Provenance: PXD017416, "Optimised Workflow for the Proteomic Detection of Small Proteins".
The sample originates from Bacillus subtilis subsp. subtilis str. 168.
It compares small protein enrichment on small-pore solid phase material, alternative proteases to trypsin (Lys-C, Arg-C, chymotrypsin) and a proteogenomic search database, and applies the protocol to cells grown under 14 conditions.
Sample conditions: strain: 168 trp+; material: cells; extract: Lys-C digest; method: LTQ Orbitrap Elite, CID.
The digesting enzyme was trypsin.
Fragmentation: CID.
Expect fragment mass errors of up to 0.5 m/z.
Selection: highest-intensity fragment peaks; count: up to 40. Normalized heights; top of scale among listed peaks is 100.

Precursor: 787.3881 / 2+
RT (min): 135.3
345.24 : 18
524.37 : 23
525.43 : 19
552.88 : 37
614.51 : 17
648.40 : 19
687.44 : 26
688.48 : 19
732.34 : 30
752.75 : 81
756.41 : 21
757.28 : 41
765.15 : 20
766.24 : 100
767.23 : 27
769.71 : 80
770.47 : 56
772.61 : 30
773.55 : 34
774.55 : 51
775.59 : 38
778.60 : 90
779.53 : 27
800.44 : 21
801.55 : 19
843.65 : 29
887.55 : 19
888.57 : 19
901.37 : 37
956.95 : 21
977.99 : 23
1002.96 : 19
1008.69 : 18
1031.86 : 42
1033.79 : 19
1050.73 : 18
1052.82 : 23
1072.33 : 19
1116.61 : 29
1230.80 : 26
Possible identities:
* [Carbamyl]-TTVLDNISYTFEK (85%)
Calculated monoisotopic mass: 1572.7672 Da
Backbone bonds with an ion: 4 of 12
Order not shown by the fragments: T1-V3, D5-I7, S8-Y9, T10-K13
Fragment annotation:
ion	m/z
b3	345.24
y4	524.37
y5 or b6	687.44
y6-18	756.41
y6	774.55
parent-18(2+)	778.60
b7	800.44
y7 or b8	887.55
b9	1050.73
y9	1116.61